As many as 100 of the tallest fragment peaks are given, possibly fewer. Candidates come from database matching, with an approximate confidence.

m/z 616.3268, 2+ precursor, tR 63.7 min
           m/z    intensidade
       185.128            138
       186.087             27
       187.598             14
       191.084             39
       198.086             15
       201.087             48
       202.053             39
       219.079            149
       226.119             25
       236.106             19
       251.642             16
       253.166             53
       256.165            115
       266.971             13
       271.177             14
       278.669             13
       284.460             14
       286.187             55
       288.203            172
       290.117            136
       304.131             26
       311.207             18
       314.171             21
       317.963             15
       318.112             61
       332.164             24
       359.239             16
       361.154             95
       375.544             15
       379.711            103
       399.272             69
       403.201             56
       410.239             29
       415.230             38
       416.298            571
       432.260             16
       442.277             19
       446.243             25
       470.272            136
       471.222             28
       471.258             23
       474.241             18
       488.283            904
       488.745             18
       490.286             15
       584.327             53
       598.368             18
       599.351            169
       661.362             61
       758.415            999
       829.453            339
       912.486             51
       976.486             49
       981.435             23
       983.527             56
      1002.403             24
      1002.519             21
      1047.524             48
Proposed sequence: IAAM[Oxidation]APGSSAAIR
Estimated confidence: 99%
Calculated mass: 1230.6391 Da; Error: -0.0 ppm; Backbone bonds with an ion: 7 of 12; Neutral mass: 1230.639 Da; Residues whose order the peaks leave open: I1-A2, G7-A10, I12-R13
Fragment annotation: 185.13 is b2, 191.08 is internal-AM[Oxidation]-CO, 219.08 is internal-AM[Oxidation], 226.12 is internal-APG, 256.17 is b3, 271.18 is y2-NH3, 288.20 is y2, 290.12 is internal-AAM[Oxidation], 359.24 is y3, 361.15 is internal-AAM[Oxidation]A, 379.71 is y8++, 403.20 is b4, 410.24 is b5-CH4SO, 415.23 is y9++, 446.24 is a5, 471.22 is internal-PGSSAA, 474.24 is b5, 488.75 is y10++, 584.33 is p-CH4SO++, 661.36 is y7, 758.42 is y8, 829.45 is y9, 912.49 is y10-CH4SO, 976.49 is y10, 983.53 is y11-CH4SO, 1047.52 is y11

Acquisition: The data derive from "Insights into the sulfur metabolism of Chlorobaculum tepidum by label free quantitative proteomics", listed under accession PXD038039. Species sampled: Chlorobaculum tepidum TLS. Recorded for this sample: material: whole cell lysate; time: 40 hours post incubation. The proteins underwent trypsin digestion. The spectra were recorded with HCD fragmentation.